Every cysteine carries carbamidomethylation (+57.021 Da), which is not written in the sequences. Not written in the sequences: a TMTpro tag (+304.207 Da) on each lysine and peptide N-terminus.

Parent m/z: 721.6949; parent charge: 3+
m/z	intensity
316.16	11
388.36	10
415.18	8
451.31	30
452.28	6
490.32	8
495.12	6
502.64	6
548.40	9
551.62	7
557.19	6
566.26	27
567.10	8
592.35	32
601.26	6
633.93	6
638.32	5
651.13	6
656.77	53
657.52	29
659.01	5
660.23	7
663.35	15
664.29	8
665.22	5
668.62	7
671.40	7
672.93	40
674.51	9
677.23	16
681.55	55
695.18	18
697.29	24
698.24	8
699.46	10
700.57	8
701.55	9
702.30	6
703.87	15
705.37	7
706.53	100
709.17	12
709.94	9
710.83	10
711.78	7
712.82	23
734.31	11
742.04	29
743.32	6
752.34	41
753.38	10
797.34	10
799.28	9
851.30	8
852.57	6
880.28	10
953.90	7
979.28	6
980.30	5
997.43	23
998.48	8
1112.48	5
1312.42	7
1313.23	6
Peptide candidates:
#1 ES(+79.97)PVTVDAEVADDK - confident, 99%
Mods: phosphorylation on S2
Formula: C77[13C]14H150N17[15N]4O36P
Theoretical neutral mass: 2162.0641 Da
Explained intensity: 61%
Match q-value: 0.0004
Residues the ladder does not order: E1-S2, P3-V4, T5-V6
Fragment assignments:
316.16	11	?
388.36	10	?
415.18	8	?
451.31	30	y1
452.28	6	y1 iso1
490.32	8	?
495.12	6	?
502.64	6	?
548.40	9	?
551.62	7	?
557.19	6	?
566.26	27	y2
567.10	8	y2 iso1
592.35	32	b8(2+)
601.26	6	b2
633.93	6	?
638.32	5	?
651.13	6	?
656.77	53	b9(2+)
657.52	29	b10-98(2+)
659.01	5	?
660.23	7	?
663.35	15	y3-18
664.29	8	?
665.22	5	?
668.62	7	?
671.40	7	?
672.93	40	?
674.51	9	?
677.23	16	?
681.55	55	y3
695.18	18	?
697.29	24	b10-18(2+)
698.24	8	?
699.46	10	?
700.57	8	?
701.55	9	?
702.30	6	?
703.87	15	?
705.37	7	?
706.53	100	b10(2+)
709.17	12	?
709.94	9	?
710.83	10	?
711.78	7	?
712.82	23	?
734.31	11	y4-18
742.04	29	b11(2+)
743.32	6	?
752.34	41	y4
753.38	10	y4 iso1
797.34	10	b4
799.28	9	b12(2+)
851.30	8	y5
852.57	6	?
880.28	10	b5-18
953.90	7	?
979.28	6	?
980.30	5	?
997.43	23	b6
998.48	8	b6 iso1
1112.48	5	b7
1312.42	7	b9
1313.23	6	b9 iso1

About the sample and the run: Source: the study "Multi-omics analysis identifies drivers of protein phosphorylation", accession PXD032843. Organism of origin: Mus musculus. The protease used was trypsin. Fragmented using CID. Low-resolution MS/MS; allow 0.5 m/z on fragment masses.